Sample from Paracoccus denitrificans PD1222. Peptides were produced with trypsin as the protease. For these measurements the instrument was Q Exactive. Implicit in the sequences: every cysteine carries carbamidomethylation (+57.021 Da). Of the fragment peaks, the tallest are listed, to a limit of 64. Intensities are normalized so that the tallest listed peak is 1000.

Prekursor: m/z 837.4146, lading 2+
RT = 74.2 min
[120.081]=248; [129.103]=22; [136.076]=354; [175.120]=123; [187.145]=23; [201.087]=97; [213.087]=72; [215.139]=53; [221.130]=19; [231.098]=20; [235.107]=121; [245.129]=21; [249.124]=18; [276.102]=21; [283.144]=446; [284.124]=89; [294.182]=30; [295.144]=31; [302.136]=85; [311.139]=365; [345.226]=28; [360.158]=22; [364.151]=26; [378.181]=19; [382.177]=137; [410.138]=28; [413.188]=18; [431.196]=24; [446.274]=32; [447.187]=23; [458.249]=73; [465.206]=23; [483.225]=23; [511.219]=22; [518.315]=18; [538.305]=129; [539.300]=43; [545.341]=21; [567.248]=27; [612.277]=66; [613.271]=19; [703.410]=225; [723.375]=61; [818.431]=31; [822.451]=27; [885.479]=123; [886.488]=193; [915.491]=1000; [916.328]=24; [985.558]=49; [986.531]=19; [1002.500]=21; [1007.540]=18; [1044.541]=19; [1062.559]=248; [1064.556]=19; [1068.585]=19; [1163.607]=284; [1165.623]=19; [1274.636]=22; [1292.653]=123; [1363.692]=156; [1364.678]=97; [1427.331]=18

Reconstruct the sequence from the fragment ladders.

Neutral mass 1672.815 Da (precursor m/z 837.4146, 2+).

We read the y series from the C-terminus, starting from water plus a proton (19.018):
y1 175.120: +156.102 = R
y3 345.226: +170.106 = a gap that could be A + V, or G + L/I
y4 446.274: +101.048 = T
y5 545.341: +99.067 = V
y7 703.410: +158.069 = a gap that could be A + S, or G + T
y8 818.431: +115.021 = D
y9 915.491: +97.060 = P
y10 1062.559: +147.068 = F
y11 1163.607: +101.048 = T
y12 1292.653: +129.046 = E
y13 1363.692: +71.039 = A
Final y -> MH+: 310.13 = a gap that could be F + Y

b ions in order from the N-terminus, measured from a proton (1.007):
b2 311.139: +310.132 = a gap that could be F + Y
b3 382.177: +71.038 = A
b4 511.219: +129.042 = E

Reading, N- to C-terminus: (310.132 Da)AETFPD(158.069 Da)VT(170.106 Da)R (unresolved stretches are given as masses).

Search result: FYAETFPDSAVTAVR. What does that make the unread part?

310.132 = FY (calculated 310.132)
158.069 = SA (calculated 158.069)
170.106 = AV (calculated 170.106)
Calculated mass 1672.810 Da; observed 1672.815 Da.

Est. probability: 99%
Identified fragments:
915.491,y(9)
283.144,a(2)
311.139,b(2)
136.076,imm. Y
1163.607,y(11)
1062.559,y(10)
120.081,imm. F
703.410,y(7)
1363.692,y(13)
382.177,b(3)
1292.653,y(12)
175.120,y(1)
235.107,int(YA)
201.087,int(AE)
284.124,int(AET-H2O)
302.136,int(AET)
458.249,y(9)++
213.087,int(PD)
446.274,y(4)
818.431,y(8)
345.226,y(3)
364.151,int(YAE)
483.225,a(4)
447.187,int(FPDS)
1274.636,y(12)-H2O
511.219,b(4)
360.158,int(FPD)
545.341,y(5)
245.129,int(FP)
231.098,int(ET)
221.130,int(TF-CO)
1044.541,y(10)-H2O
249.124,int(TF)